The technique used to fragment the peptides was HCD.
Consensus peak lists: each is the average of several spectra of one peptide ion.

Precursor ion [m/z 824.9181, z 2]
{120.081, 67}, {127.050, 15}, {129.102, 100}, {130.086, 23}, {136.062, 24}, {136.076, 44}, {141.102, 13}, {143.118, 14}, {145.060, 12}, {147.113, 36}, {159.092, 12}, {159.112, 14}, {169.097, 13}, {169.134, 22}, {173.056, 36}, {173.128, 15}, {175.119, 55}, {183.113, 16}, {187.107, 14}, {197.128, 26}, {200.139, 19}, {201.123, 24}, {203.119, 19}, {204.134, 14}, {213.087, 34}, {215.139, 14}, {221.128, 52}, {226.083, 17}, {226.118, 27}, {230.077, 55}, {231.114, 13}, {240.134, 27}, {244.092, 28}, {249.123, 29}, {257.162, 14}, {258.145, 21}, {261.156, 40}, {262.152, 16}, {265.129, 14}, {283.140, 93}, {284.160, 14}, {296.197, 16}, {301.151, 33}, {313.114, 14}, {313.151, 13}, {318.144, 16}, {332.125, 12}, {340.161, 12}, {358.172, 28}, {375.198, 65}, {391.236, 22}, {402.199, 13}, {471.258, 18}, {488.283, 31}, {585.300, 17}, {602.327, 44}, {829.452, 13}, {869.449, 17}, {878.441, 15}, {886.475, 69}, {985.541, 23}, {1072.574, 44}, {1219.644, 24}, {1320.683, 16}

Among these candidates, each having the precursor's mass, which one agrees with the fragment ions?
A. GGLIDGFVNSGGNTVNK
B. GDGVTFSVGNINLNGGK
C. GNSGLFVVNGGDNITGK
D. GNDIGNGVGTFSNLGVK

B
In terms of matched b and y ions, the counts are 2 for A, 14 for B, 2 for C and 1 for D.

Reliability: high, 99%
Peak identities:
120.081: imm. F
129.102: y(1)-H2O
130.086: y(1)-NH3
145.060: a(2)
147.113: y(1)
173.056: b(2)
173.128: VT-CO internal
183.113: VT-H2O internal
187.107: y(2)-NH3
201.123: VT internal
204.134: y(2)
221.128: TF-CO internal
230.077: b(3)
231.114: TF-H2O internal
240.134: GVT-H2O internal
249.123: TF internal
258.145: GVT internal
261.156: y(3)
358.172: y(4)-NH3
375.198: y(4)
471.258: y(5)-NH3
488.283: y(5)
585.300: y(6)-NH3
602.327: y(6)
829.452: y(8)
869.449: y(9)-NH3
886.475: y(9)
985.541: y(10)
1072.574: y(11)
1219.644: y(12)
1320.683: y(13)